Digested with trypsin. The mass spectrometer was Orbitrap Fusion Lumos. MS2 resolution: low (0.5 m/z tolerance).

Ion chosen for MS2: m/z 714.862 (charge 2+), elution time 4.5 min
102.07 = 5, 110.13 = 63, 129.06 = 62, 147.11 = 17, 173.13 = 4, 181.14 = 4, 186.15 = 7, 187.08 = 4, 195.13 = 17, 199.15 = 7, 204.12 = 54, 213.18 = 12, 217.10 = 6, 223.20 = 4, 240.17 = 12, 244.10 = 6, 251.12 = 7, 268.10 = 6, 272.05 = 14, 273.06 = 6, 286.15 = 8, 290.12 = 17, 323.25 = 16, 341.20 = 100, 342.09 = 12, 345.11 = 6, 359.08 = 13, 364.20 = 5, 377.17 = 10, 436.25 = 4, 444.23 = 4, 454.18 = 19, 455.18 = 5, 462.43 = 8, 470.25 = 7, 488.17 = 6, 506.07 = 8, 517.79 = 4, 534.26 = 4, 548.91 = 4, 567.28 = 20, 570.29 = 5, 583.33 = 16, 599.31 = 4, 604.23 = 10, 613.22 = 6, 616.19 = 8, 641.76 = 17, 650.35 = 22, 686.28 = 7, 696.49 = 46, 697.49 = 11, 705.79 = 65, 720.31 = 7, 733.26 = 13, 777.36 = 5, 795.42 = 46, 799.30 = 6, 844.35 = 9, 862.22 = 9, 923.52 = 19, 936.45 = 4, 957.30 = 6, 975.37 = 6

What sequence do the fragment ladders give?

Precursor: m/z 714.862; charge: 2+; neutral mass: 1427.709 Da.

y ladder, read from the C-terminal end, beginning with water plus a proton (19.018):
y1 147.11: +128.09 = K/Q
y2 204.12: +57.01 = G
y3 341.20: +137.08 = H
y4 454.18: +112.98 = L/I
y5 567.28: +113.10 = L/I
y6 696.49: +129.21 = E
y7 795.42: +98.93 = V
y8 923.52: +128.10 = K/Q
Final y -> MH+: 505.20 = residues left unassigned

The b ions, taken from the N-terminus, build up from a proton (1.007):
b2 290.12: +289.11 = a gap that could be C(+57.02) + E
b3 377.17: +87.05 = S
b4 506.07: +128.90 = E
b6 733.26: +227.19 = a gap that could be A + R, or K/Q + V, or L/I + N
b7 862.22: +128.96 = E
b8 975.37: +113.15 = L/I

These steps get as far as <289.11>SE(K/Q)VELLHG(K/Q), leaving the gaps open. Each L may be isoleucine.

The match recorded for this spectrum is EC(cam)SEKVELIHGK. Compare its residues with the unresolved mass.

EC(cam) weighs 289.073, for the gap of 289.11.
Total: 1427.708 Da calculated, 1427.709 Da from the precursor.

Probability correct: 99%
Marked peaks: 102.07 (a1), 110.13 (immonium H), 129.06 (y1-H2O), 147.11 (y1), 186.15 (y2-H2O), 204.12 (y2), 272.05 (b2-H2O), 290.12 (b2), 323.25 (y3-H2O), 341.20 (y3), 359.08 (b3-H2O), 377.17 (b3), 436.25 (y4-H2O), 454.18 (y4), 455.18 (y4 isotope), 462.43 (y8^2+), 506.07 (b4), 567.28 (y5), 570.29 (y10^2+), 616.19 (b5-H2O), 650.35 (y11^2+), 696.49 (y6), 697.49 (y6 isotope), 705.79 (prec-H2O^2+), 733.26 (b6), 777.36 (y7-H2O), 795.42 (y7), 844.35 (b7-H2O), 862.22 (b7), 923.52 (y8), 975.37 (b8)